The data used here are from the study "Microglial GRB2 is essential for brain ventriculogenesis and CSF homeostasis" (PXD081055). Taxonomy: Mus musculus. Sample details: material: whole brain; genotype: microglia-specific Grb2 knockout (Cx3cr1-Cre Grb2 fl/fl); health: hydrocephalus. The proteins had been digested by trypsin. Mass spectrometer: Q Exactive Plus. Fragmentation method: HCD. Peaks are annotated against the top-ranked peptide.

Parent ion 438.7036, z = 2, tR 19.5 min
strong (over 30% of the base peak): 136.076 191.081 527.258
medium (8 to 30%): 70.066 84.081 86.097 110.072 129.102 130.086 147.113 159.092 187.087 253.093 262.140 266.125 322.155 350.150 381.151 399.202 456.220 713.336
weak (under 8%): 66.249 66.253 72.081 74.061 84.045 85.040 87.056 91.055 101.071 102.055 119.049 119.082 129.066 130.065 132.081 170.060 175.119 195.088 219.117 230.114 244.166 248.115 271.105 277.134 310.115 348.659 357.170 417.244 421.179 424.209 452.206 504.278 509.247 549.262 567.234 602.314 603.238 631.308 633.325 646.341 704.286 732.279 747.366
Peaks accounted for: 147.113 [y1], 262.140 [y2], 399.202 [y3], 456.220 [y4], 527.258 [y5], 713.336 [y6], 357.170 [y6^2+], 350.150 [b2], 129.102 [y1-18], 130.086 [y1-17], 509.247 [y5-18], 348.659 [y6-17^2+], 322.155 [a2], 195.088 [internal GH], 253.093 [internal HD], 266.125 [internal AGH], 310.115 [internal GHD], 381.151 [internal AGHD], 452.206 [internal WAGH], 84.081 [immonium K-17], 110.072 [immonium H], 136.076 [immonium Y], 159.092 [immonium W]
Possible sequences:
  YWAGHDK (confidence 99%)
Chemical formula: C41H53N11O11; Calculated monoisotopic mass: 875.3926 Da; Precursor error: +0.1 ppm; Bonds covered: 6 of 6; From protein: Contactin-1 (Cntn1, P12960); Organism: Mus musculus; Residues whose order the peaks leave open: none
Apparently also in the isolation window: GANESLER, 2+, precursor 438.21. Ions: 129.066 [b2], 175.119 [y1], 417.244 [y3], 504.278 [y4], 633.325 [y5], 747.366 [y6]